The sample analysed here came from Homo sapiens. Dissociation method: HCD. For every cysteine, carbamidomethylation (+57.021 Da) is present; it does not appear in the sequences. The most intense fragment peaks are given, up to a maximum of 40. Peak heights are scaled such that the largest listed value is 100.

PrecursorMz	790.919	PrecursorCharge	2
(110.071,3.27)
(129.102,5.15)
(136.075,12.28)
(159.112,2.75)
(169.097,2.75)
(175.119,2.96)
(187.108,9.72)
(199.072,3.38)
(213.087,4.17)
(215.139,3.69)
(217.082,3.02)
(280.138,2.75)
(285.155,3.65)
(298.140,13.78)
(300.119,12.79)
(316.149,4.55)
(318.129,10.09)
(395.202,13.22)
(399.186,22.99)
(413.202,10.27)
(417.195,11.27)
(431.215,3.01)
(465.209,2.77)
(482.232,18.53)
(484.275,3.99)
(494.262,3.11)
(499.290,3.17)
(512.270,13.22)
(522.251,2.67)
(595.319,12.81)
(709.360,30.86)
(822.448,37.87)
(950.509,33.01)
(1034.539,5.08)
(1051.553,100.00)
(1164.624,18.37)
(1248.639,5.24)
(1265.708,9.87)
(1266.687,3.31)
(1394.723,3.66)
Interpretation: VSETITQLNLSGYR - 99%
Modified residues: none
Monoisotopic mass: 1579.8206 Da
Bond coverage: 11 of 13
Observed mass: 1579.823 Da
Residues whose order the peaks leave open: V1-S2, G12-Y13
What each peak is: {"175.119": "y1", "395.202": "y3", "482.232": "y4", "595.319": "y5", "709.360": "y6", "822.448": "y7", "950.509": "y8", "1051.553": "y9", "1164.624": "y10", "1394.723": "y12", "187.108": "b2", "316.149": "b3", "417.195": "b4", "465.209": "y4-NH3", "1034.539": "y9-NH3", "1248.639": "y11-NH3", "169.097": "b2-H2O", "298.140": "b3-H2O", "399.186": "b4-H2O", "512.270": "b5-H2O", "159.112": "a2", "199.072": "SE-H2O internal", "215.139": "TI internal", "217.082": "SE internal", "300.119": "SET-H2O internal", "318.129": "SET internal", "431.215": "SETI internal", "136.075": "immonium Y"}